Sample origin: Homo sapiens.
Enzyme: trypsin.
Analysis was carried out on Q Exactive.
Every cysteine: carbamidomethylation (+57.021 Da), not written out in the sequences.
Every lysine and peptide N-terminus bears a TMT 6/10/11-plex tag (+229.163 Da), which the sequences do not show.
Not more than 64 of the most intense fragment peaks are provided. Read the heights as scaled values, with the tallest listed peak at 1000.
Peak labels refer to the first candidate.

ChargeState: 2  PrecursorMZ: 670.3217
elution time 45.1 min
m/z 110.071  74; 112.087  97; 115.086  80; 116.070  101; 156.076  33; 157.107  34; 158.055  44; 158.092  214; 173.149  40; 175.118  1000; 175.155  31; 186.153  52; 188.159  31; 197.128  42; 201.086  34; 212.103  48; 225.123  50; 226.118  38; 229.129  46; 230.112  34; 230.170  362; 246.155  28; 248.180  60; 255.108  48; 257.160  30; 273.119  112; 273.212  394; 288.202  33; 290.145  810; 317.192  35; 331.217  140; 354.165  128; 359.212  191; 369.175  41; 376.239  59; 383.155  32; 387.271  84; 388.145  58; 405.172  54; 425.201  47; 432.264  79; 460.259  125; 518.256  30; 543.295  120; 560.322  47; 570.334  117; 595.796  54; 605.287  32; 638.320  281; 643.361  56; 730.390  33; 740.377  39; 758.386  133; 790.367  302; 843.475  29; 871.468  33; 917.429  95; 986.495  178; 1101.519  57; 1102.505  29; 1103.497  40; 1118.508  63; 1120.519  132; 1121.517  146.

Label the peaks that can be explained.
112.087 immonium R-17, 157.107 y1-18, 158.092 y1-17, 175.118 y1, 230.170 intact tag, 273.119 y2-17, 290.145 y2, 331.217 a1, 359.212 b1, 388.145 y3-17, 405.172 y3, 432.264 a2, 460.259 b2, 518.256 y4, 543.295 b3-64, 605.287 y5, 638.320 precursor-64(2+), 758.386 b5-64, 871.468 b6-64, 917.429 y8-64, 986.495 b7-64, 1101.519 b8-64

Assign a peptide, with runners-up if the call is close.
ETM[+15.9949]QSLN[+0.9840]DR (0.99)

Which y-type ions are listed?
y1, y2, y3, y4 and y5.

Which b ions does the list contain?
b1 and b2.

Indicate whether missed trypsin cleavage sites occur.
No missed sites.

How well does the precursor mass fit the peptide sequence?
Expected m/z 670.3217; deviation 0.0 ppm.